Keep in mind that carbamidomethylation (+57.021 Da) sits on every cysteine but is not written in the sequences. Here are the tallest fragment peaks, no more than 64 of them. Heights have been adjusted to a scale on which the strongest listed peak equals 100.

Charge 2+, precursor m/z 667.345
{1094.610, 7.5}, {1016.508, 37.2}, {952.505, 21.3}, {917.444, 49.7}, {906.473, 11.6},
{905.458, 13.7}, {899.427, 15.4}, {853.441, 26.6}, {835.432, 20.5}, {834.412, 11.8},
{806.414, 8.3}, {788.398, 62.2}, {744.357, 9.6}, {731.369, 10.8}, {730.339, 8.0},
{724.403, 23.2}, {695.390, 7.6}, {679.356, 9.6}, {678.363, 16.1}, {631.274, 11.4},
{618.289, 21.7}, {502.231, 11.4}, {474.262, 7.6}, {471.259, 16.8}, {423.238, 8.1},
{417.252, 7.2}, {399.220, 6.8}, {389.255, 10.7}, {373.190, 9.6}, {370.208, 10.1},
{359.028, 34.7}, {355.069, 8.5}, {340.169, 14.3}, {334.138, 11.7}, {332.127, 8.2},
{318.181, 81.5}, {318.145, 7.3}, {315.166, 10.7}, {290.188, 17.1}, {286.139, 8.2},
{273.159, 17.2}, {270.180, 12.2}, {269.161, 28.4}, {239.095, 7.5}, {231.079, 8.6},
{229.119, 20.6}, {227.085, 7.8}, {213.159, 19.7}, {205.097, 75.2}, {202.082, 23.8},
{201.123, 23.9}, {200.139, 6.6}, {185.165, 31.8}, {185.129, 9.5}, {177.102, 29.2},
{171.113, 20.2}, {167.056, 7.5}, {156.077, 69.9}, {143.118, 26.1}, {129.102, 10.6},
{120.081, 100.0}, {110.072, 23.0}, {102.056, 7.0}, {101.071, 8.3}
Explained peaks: 156.08 y1; 269.16 y2; 370.21 y3; 471.26 y4; 618.29 y5; 731.37 y6; 788.40 y7; 917.44 y8; 1016.51 y9; 205.10 b2; 318.18 b3; 417.25 b4; 724.40 y7-64; 853.44 y8-64; 899.43 y8-18; 952.51 y9-64; 177.10 a2; 290.19 a3; 389.26 a4; 143.12 internal GI-28; 171.11 internal GI; 185.17 internal IV-28; 201.12 internal VE-28; 213.16 internal IV; 229.12 internal VE; 270.18 internal GIV; 286.14 internal VEG; 102.06 E immonium; 110.07 H immonium; 120.08 F immonium
Possible sequences:
1. FGIVEGLM[Oxidation]TTIH (99%)
Formula: C60H96N14O18S
Monoisotopic mass: 1332.6748 Da
Intensity explained: 70%
Observed mass: 1332.675 Da
Peptide ends: one end was not made by the enzyme
Order not shown by the fragments: F1-G2

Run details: The protein sample was treated with trypsin for digestion. Note that the data were acquired on Q Exactive HF with HCD fragmentation.